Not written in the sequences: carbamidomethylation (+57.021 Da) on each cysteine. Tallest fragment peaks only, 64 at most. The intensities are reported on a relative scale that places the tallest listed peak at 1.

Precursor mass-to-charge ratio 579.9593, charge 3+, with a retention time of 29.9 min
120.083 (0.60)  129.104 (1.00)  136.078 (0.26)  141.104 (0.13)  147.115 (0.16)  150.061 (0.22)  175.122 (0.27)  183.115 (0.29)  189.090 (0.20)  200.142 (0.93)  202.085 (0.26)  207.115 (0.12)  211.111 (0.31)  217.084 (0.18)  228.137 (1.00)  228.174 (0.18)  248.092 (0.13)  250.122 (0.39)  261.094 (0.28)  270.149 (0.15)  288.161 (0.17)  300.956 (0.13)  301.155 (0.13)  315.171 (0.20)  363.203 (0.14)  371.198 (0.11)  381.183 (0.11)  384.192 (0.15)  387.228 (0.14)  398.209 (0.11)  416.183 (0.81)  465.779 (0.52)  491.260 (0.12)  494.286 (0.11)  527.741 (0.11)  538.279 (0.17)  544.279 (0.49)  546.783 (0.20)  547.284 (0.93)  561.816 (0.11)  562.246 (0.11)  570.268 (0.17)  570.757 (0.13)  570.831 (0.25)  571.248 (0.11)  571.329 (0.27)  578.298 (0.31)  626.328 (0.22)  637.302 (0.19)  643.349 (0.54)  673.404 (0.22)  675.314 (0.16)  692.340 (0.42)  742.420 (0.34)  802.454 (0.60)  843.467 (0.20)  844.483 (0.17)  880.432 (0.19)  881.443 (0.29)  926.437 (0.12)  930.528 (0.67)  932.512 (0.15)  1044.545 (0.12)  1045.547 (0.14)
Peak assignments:
immonium F: 120.083
y(6): 692.340
y(5): 578.298
b(9)-H2O: 881.443
y(1): 175.122
b(6)-H2O: 626.328
y(6)-NH3: 675.314
b(5)-H2O^2+: 270.149
y(3): 363.203
y(8): 926.437
y(4): 491.260
b(7)^2+: 371.198
b(8)-NH3^2+: 398.209
Candidate sequences: {"EAVKESPASFNSQTSR": "90%"}
PTMs: none; Chemical formula: C72H116N22O28; Calculated mass: 1736.8329 Da; Share of listed intensity explained: 17%; Backbone bonds with an ion: 7 of 15; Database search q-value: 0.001; From protein: Nitroreductase family protein (RAK27_17615, A0AAW9JVB8); Precursor neutral mass: 1736.856 Da; Order taken from the database: E1-P7, S9-F10, T14-S15

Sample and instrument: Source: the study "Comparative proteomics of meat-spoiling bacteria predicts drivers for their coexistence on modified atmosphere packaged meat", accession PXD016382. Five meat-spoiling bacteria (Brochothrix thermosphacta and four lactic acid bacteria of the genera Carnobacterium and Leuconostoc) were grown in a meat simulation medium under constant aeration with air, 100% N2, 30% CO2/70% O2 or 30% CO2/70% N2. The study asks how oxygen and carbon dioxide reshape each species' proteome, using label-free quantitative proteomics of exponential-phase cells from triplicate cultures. Sample details: material: bacterial cells; medium: meat simulation medium; time: exponential growth phase. The peptides come from proteins digested with trypsin. Fragmentation was carried out by HCD, with Q Exactive HF-X as the instrument.